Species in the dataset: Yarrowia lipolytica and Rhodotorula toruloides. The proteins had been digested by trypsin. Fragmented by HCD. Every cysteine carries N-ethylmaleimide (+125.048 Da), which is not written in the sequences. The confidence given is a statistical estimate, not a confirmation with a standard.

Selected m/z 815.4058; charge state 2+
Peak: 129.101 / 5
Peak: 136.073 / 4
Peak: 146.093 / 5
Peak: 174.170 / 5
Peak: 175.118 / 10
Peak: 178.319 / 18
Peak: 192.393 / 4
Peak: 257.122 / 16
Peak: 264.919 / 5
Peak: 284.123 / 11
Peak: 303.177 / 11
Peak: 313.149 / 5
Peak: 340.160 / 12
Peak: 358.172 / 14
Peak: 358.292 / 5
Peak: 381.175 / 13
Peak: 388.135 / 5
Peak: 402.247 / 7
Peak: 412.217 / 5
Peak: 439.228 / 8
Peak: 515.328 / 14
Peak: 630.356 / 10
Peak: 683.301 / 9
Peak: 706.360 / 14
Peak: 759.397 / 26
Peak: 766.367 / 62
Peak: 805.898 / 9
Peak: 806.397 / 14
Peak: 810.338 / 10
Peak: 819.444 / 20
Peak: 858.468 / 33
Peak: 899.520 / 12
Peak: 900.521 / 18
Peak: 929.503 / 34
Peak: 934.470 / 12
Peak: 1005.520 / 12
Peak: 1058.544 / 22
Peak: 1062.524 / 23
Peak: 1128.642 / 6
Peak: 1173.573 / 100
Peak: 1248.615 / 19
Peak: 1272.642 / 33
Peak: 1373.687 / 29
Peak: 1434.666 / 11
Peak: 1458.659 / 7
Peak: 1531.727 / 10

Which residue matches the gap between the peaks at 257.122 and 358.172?
Measured gap 101.050 versus residue mass 101.048: a match to threonine (T).

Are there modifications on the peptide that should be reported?
No, there is none to report.

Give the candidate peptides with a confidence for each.
AGQTVDEAVEDLVQR [very strong, 99%]

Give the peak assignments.
y1 175.118
b3 257.122
y2 303.177
b4-H2O 340.160
b4 358.172
y3 402.247
b5-H2O 439.228
y4 515.328
y5 630.356
b7-H2O 683.301
y6 759.397
precursor-H2O++ 806.397
y7 858.468
y8 929.503
y9 1058.544
y10 1173.573
y11 1272.642
y12 1373.687

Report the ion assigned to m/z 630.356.
mz=630.356; ion=y5; description=the last 5 residues (DLVQR), charge 1+

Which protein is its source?
Mitochondrial escape protein 2 (FGENESH: predicted gene_4.71, A0A0K3C9K6, Rhodotorula toruloides), residues 2085 to 2099 (not unique: other genes encoding it, 2).

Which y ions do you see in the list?
y1, y2, y3, y4, y5, y6, y7, y8, y9, y10, y11 and y12.